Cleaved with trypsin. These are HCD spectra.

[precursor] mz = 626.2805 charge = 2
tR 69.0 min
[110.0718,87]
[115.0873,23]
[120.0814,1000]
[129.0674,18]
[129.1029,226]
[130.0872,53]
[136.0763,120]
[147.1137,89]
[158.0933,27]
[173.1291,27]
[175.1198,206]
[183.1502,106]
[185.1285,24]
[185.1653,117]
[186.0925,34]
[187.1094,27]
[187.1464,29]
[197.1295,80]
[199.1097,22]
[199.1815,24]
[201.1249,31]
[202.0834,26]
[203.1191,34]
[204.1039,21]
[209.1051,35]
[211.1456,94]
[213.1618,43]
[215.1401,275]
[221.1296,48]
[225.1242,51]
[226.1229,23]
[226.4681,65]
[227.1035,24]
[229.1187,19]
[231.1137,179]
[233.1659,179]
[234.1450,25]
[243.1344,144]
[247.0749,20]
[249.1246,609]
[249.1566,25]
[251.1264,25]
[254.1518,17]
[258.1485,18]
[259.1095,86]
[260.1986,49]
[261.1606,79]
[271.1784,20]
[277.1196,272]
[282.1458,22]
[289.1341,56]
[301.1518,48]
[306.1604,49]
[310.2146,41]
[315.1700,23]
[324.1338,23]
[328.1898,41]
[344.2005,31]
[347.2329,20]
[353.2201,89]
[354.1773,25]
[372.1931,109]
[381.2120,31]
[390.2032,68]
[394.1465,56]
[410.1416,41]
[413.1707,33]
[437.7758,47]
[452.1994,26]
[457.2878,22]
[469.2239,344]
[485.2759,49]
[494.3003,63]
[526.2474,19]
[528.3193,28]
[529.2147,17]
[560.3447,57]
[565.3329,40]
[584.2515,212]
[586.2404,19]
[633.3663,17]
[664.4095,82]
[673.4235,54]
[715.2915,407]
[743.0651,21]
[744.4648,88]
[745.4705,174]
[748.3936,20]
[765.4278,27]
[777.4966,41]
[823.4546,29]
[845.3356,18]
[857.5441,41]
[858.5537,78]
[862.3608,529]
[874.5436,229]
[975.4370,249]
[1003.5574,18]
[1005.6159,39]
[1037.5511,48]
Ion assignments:
120.0814 imm F
136.0763 imm Y
158.0933 y1-NH3
175.1198 y1
233.1659 int(FI-CO)
247.0749 int(MD)
249.1246 a2
259.1095 b2-H2O
261.1606 int(FI)
277.1196 b2
289.1341 y2-NH3
306.1604 y2
372.1931 b3-H2O
390.2032 b3
394.1465 int(FMD)
410.1416 int(MDY)
452.1994 y3-NH3
469.2239 y3
584.2515 y4
715.2915 y5
845.3356 y6-NH3
862.3608 y6
975.4370 y7
Proposed sequence: EFIFMDYMR [99%]
Elemental formula: C58H82N12O15S2
Precursor error: +0.0 ppm
Cleavages seen: 7 of 8
Precursor neutral mass: 1250.546 Da